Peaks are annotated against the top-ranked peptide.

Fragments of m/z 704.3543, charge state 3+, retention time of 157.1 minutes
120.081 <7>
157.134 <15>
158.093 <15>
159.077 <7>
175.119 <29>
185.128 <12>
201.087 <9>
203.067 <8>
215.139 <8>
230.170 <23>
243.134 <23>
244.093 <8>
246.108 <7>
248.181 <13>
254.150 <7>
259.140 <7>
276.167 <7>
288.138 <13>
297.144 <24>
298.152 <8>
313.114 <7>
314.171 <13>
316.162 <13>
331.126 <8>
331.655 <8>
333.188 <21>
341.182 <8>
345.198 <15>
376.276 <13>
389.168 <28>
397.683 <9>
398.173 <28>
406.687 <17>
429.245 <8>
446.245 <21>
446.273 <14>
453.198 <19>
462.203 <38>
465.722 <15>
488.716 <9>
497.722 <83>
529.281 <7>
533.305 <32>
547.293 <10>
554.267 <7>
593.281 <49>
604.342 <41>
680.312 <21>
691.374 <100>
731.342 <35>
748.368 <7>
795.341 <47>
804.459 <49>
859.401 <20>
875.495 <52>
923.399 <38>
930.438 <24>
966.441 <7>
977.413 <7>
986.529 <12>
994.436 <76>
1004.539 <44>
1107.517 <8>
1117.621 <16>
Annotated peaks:
175.12  y1 +R
276.17  y2 +T
333.19  y3 +G
446.27  y4 +L
533.31  y5 +S
604.34  y6 +A
691.37  y7 +S
804.46  y8 +L
875.50  y9 +A
1004.54  y10 +E
1117.62  y11 +L
345.20  b1 +(+229.16)-D
446.25  b2 +T
593.28  b3 +M(+15.99)
680.31  b4 +S
795.34  b5 +D
923.40  b6 +Q
994.44  b7 +A
1107.52  b8 +L
158.09  y1-NH3
259.14  y2-NH3
316.16  y3-NH3
429.25  y4-NH3
986.53  y10-H2O
529.28  b3-CH4SO
731.34  b5-CH4SO
859.40  b6-CH4SO
930.44  b7-CH4SO
977.41  b7-NH3
966.44  a7
157.13  internal AL-CO
159.08  internal SA
185.13  internal AL
201.09  internal EA
203.07  internal SD
215.14  internal LE-CO
243.13  internal LE
244.09  internal DQ
246.11  internal SAS
313.11  internal SDQ-H2O
314.17  internal ALE
331.13  internal SDQ
230.17  tag ion
Call: (+229.16)-DTM(+15.99)SDQALEALSASLGTR
Estimated probability: 99%
Modified residues: a TMT 6/10/11-plex tag on the N-terminus and oxidation on M3
Molecular formula: C83[13C]4H148N23[15N]O34S
Theoretical neutral mass: 2110.0415 Da
Bonds covered: 17 of 17
From protein: Calpastatin (CAST, P20810)
Organism: Homo sapiens
Precursor neutral mass: 2110.041 Da

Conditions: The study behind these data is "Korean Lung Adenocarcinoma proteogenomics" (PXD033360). The sample is from Homo sapiens. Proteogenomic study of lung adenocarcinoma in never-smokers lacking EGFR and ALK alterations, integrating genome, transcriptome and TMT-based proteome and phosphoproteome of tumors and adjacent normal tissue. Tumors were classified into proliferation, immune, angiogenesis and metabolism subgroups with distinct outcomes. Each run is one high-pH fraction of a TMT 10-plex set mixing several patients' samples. Sample details: material: lung tissue; clinical group: never-smoker lung adenocarcinoma without EGFR or ALK alteration; extract: tryptic peptides, high-pH reversed-phase fraction, global proteome; fraction: 6. The digesting enzyme was trypsin. How were the spectra acquired? On Q Exactive, using HCD.